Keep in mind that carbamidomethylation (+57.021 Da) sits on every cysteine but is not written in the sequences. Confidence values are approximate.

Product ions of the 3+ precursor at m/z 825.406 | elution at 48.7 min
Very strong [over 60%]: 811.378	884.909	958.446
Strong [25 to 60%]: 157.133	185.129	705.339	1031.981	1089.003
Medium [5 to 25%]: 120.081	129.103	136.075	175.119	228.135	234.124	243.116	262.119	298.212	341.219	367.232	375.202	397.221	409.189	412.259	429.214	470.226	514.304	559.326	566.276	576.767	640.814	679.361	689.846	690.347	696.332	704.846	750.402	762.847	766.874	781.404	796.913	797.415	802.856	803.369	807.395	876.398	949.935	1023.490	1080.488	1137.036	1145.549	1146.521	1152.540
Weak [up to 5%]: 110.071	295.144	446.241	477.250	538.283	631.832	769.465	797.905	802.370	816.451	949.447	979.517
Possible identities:
1. ALLNFFFPDEKPYSEEESRR (confident)
Modified residues: none
Molecular formula: C113H164N28O35
Share of listed intensity explained: 75%
Neutral mass: 2473.196 Da
Residues the ladder does not order: A1-L2, P12-R19
Matched peaks:
120.081,imm F
136.075,imm Y
157.133,a(2)
175.119,y(1)
185.129,b(2)
228.135,int. LN
234.124,int. NF-CO
262.119,int. NF
295.144,int. FF
298.212,b(3)
341.219,int. LLN
375.202,int. LNF
409.189,int. NFF
412.259,b(4)
470.226,int. PDEK
559.326,b(5)
576.767,y(9)++
640.814,y(10)++
696.332,y(11)-H2O++
705.339,y(11)++
762.847,y(12)++
802.370,y(13)-H2O++
802.856,y(13)-NH3++
811.378,y(13)++
876.398,y(14)-NH3++
884.909,y(14)++
949.447,y(15)-H2O++
949.935,y(15)-NH3++
958.446,y(15)++
1031.981,y(16)++
1080.488,y(17)-NH3++
1089.003,y(17)++
1137.036,y(18)-NH3++
1145.549,y(18)++
1152.540,y(9)

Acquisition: Experimental condition: run type: standard. Fragmentation technique: HCD. No biological sample was used; the peptides were synthesised.